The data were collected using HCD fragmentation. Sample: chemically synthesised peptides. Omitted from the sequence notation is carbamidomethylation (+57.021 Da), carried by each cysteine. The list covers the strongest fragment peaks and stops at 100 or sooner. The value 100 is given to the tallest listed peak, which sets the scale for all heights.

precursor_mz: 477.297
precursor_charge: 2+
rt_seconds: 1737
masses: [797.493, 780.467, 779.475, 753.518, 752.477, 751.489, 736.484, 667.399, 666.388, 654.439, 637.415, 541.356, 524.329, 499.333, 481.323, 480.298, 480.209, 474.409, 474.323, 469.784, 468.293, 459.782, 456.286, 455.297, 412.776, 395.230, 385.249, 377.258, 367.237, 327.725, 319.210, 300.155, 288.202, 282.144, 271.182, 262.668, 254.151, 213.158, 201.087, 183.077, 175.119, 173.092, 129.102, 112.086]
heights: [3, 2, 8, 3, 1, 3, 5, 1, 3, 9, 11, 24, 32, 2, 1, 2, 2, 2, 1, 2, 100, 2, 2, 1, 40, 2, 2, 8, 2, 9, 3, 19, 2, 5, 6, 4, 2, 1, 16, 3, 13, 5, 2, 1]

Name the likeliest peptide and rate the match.
EAVLPRLR (confidence 99%)

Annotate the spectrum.
175.12 y1 | 288.20 y2 | 541.36 y4 | 271.18 y4++ | 654.44 y5 | 327.73 y5++ | 753.52 y6 | 377.26 y6++ | 412.78 y7++ | 201.09 b2 | 300.16 b3 | 666.39 b6 | 779.48 b7 | 524.33 y4-NH3 | 262.67 y4-NH3++ | 637.42 y5-NH3 | 319.21 y5-NH3++ | 736.48 y6-NH3 | 183.08 b2-H2O | 282.14 b3-H2O | 395.23 b4-H2O | 173.09 a2 | 468.29 precursor-H2O++ | 213.16 internal VL | 112.09 immonium R-NH3